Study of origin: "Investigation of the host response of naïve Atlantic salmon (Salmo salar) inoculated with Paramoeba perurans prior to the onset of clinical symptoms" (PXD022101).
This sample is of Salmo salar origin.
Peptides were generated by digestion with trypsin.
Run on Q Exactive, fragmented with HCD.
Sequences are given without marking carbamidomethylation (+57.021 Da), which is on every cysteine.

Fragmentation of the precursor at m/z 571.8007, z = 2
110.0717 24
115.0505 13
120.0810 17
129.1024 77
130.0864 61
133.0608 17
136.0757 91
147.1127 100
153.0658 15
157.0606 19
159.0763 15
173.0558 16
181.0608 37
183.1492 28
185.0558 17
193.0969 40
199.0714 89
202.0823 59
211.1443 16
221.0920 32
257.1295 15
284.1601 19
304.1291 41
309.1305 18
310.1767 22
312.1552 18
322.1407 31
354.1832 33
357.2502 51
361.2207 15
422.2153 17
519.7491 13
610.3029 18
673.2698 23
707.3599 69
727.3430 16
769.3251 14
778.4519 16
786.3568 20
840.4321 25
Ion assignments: H immonium = 110.0717, y1-H2O = 129.1024, y1-NH3 = 130.0864, Y immonium = 136.0757, y1 = 147.1127, b2-NH3 = 185.0558, b2 = 202.0823, int GHN = 309.1305, y3 = 357.2502, y6 2+ = 361.2207, int GHNI = 422.2153, b6 = 673.2698, b7-NH3 = 769.3251, y7 = 778.4519, b7 = 786.3568
Top hit: SNYGHNIPLK
Est. probability: 99%
Modifications: none; Precursor error: -1.0 ppm; Backbone bonds with an ion: 6 of 9; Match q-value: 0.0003; Protein: Proteasome subunit alpha type (PSA3, B5XGI9); Protein positions: 101-110; Protein's organism: Salmo salar; Measured neutral mass: 1141.587 Da